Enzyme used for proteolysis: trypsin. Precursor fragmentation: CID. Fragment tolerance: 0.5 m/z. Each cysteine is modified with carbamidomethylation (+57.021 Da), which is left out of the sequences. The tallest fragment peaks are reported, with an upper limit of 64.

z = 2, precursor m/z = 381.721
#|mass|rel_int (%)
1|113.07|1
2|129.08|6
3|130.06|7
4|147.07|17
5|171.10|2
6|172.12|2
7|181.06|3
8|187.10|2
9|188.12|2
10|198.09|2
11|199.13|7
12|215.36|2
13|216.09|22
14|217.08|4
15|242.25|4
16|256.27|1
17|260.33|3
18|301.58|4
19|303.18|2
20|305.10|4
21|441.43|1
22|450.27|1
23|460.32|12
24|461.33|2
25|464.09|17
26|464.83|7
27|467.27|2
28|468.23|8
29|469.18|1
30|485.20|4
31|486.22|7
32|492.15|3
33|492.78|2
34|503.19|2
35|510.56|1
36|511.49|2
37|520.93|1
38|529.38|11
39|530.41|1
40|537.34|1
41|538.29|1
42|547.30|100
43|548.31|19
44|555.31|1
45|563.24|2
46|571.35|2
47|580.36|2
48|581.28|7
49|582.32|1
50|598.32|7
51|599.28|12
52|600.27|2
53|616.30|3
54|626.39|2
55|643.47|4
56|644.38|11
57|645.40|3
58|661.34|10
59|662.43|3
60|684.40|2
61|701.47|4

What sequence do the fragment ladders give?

Precursor m/z = 381.721, charge = 2+, neutral mass = 761.427 Da.

With water plus a proton (19.018) as the starting point, the y ladder from the C-terminus reads:
y1 147.07: +128.05 = K/Q
y? 460.32: +313.25 = a gap, not read here
y? 547.30: +86.98 = S
y? 661.34: +114.04 = N
Difference between MH+ and the last y ion: 101.09 = T

b series, read from the N-terminus, beginning at a proton (1.007):
b2 216.09: +215.08 = a gap that fits K/Q + S, or N + T (order open)
b3 303.18: +87.09 = S
b5 503.19: +200.01 = a gap that fits A + E, or L/I + S, or T + V (order open)
b6 616.30: +113.11 = L/I
Last b -> MH+ - H2O (whole peptide): 128.12 = K/Q

Reading, N- to C-terminus: TNS(200.01 Da)L(K/Q) (unresolved stretches are given as masses). Any L could be I.

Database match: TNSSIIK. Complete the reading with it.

200.01 = SI (calculated 200.116)
Calculated mass 761.428 Da; observed 761.427 Da.

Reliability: 95%
What each peak is: {"147.07": "y1", "460.32": "y4", "547.30": "y5", "661.34": "y6", "216.09": "b2", "303.18": "b3", "503.19": "b5", "616.30": "b6", "129.08": "y1-18", "130.06": "y1-17", "529.38": "y5-18", "644.38": "y6-17", "199.13": "b2-17", "485.20": "b5-18", "486.22": "b5-17", "598.32": "b6-18", "599.28": "b6-17", "461.33": "y4 iso1", "530.41": "y5-18 iso1", "548.31": "y5 iso1", "600.27": "b6-17 iso1", "645.40": "y6-17 iso1", "662.43": "y6 iso1"}